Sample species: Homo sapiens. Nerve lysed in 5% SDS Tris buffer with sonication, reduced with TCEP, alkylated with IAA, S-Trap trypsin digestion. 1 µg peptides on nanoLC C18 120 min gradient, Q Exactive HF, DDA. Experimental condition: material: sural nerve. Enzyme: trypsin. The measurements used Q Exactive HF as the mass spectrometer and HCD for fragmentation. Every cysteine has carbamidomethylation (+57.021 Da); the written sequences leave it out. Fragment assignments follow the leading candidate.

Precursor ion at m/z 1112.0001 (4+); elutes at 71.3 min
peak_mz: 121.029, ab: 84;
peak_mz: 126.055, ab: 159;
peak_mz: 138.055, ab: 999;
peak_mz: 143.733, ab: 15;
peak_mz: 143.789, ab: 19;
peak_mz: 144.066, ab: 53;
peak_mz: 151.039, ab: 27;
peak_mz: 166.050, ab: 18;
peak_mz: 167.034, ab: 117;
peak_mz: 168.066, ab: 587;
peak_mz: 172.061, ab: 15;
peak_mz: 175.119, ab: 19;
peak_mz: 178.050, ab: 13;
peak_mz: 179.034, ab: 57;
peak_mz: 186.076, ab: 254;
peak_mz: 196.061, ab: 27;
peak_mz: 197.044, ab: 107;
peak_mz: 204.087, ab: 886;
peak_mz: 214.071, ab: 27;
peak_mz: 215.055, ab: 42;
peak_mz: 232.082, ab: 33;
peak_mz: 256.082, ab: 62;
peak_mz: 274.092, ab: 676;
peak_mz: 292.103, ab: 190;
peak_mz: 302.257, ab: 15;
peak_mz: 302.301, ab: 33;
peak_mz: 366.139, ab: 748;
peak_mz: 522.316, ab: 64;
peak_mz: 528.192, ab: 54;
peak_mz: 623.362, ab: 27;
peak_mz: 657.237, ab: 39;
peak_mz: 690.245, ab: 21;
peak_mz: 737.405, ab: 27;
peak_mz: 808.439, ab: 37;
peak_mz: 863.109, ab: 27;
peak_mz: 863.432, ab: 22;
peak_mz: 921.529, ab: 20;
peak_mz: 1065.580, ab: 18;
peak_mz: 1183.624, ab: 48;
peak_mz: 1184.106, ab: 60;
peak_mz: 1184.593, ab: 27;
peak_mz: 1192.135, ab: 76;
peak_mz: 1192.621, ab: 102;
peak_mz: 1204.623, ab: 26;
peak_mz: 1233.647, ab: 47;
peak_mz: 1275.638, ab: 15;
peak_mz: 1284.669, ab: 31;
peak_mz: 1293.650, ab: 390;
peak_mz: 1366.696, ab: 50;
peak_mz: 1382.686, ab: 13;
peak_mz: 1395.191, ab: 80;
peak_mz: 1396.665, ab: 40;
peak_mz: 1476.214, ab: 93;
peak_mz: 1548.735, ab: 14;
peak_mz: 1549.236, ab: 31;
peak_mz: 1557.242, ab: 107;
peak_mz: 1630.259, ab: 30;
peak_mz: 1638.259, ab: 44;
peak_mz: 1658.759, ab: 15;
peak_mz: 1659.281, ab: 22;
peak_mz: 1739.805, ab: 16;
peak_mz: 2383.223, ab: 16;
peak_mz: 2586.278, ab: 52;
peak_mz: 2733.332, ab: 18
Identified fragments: 175.119 is y1 | 522.316 is y4 | 623.362 is y5 | 737.405 is y6 | 808.439 is y7 | 921.529 is y8 | 1065.580 is y10 | 1204.623 is b12 | 138.055 is HexNAc fragment | 144.066 is HexNAc fragment | 168.066 is HexNAc-2H2O | 186.076 is HexNAc-H2O | 204.087 is HexNAc | 274.092 is NeuAc-H2O | 292.103 is NeuAc | 366.139 is HexHexNAc | 528.192 is Hex2HexNAc | 657.237 is HexHexNAcNeuAc | 1293.650 is Y1++ | 1366.696 is Y1+Fuc++ | 1395.191 is Y2++ | 1476.214 is Y3++ | 1557.242 is Y4++ | 2383.223 is Y0
Ranked matches:
- LGLSFNSISAVDN[Glycan:HexNAc4Hex5Fuc1NeuAc1]GSLANTPHLR via the M+2 peak	probable
Modifications: an N-glycan of composition HexNAc4Hex5Fuc1NeuAc1 on N13
Elemental formula: C182H296N36O91
Cleavages seen: 8 of 22
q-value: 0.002
From protein: Decorin (DCN, P07585)
Precursor neutral mass: 4443.971 Da (M+2 peak)